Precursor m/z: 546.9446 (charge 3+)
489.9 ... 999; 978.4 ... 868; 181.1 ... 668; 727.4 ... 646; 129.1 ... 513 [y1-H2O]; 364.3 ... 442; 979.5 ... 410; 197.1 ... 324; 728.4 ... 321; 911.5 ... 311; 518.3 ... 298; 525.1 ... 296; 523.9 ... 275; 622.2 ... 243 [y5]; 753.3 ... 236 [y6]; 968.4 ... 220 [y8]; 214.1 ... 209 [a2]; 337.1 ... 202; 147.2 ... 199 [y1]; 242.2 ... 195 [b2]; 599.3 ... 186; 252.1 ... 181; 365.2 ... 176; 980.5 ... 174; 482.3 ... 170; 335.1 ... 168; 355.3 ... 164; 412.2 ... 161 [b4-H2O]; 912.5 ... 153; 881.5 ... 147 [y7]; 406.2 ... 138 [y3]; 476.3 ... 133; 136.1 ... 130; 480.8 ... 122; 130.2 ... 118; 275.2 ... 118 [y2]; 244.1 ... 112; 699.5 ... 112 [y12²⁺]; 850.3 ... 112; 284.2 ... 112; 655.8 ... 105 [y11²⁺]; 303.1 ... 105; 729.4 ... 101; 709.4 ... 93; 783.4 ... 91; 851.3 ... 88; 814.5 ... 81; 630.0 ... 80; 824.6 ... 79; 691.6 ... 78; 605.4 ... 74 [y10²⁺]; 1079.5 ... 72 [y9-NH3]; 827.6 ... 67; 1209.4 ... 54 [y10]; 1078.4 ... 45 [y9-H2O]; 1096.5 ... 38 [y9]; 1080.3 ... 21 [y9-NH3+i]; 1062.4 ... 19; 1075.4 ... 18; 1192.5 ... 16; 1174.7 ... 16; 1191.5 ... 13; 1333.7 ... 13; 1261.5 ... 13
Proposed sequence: QISTLQSQMTDMKK
How sure: 98%
Next best: n/a
Modified residues: none
Elemental formula: C67H119N19O24S2
Theoretical neutral mass: 1637.8117 Da
Precursor error: +0.2 ppm
Intensity explained: 24%
Bonds covered: 11 of 13
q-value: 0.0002
Order not fixed by the main ion series: Q1-I2, T10-D11

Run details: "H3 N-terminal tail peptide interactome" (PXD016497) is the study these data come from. The specimen is from Xenopus laevis. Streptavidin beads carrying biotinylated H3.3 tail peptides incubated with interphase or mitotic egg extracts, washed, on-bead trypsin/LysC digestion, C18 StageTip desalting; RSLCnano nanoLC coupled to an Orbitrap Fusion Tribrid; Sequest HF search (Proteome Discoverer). Sample conditions: material: egg extract; extract: biotinylated H3.3 N-terminal tail peptide pull-down, streptavidin beads. Cleavage enzyme: trypsin. Spectra were acquired by HCD fragmentation. Fragment m/z values are accurate only to about 0.5.